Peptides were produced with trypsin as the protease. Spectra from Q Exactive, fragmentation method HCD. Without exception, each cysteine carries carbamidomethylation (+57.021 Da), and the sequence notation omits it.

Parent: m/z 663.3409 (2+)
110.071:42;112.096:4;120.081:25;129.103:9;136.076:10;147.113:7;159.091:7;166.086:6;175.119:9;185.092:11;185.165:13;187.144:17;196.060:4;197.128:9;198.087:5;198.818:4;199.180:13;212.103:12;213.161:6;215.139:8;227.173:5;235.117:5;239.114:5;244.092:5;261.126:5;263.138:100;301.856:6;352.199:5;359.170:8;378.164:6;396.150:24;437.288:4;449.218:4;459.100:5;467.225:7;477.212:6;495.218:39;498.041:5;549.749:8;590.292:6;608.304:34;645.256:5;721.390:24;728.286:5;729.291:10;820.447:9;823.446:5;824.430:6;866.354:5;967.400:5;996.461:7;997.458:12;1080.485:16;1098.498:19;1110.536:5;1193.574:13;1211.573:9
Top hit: EEHVLIVQDPF
Certainty: 99%
Not ruled out: none in contention
Chemical formula: C61H92N14O19
Theoretical neutral mass: 1324.6663 Da
Intensity explained: 55%
Precursor neutral mass: 1324.667 Da
Specificity: one end was not made by the enzyme
Marked peaks:
110.071:42 = imm. H;112.096:4 = ?;120.081:25 = imm. F;129.103:9 = ?;136.076:10 = ?;147.113:7 = ?;159.091:7 = ?;166.086:6 = y1;175.119:9 = ?;185.092:11 = ?;185.165:13 = int. VL-28;187.144:17 = ?;196.060:4 = ?;197.128:9 = ?;198.087:5 = ?;198.818:4 = ?;199.180:13 = int. LI-28;212.103:12 = ?;213.161:6 = int. VL;215.139:8 = ?;227.173:5 = int. LI;235.117:5 = ?;239.114:5 = ?;244.092:5 = int. QD;261.126:5 = ?;263.138:100 = y2;301.856:6 = ?;352.199:5 = ?;359.170:8 = ?;378.164:6 = y3;396.150:24 = b3;437.288:4 = ?;449.218:4 = ?;459.100:5 = ?;467.225:7 = a4;477.212:6 = b4-18;495.218:39 = b4;498.041:5 = ?;549.749:8 = ?;590.292:6 = b5-18;608.304:34 = b5;645.256:5 = ?;721.390:24 = b6;728.286:5 = ?;729.291:10 = ?;820.447:9 = b7;823.446:5 = ?;824.430:6 = ?;866.354:5 = ?;967.400:5 = ?;996.461:7 = ?;997.458:12 = ?;1080.485:16 = ?;1098.498:19 = ?;1110.536:5 = ?;1193.574:13 = ?;1211.573:9 = ?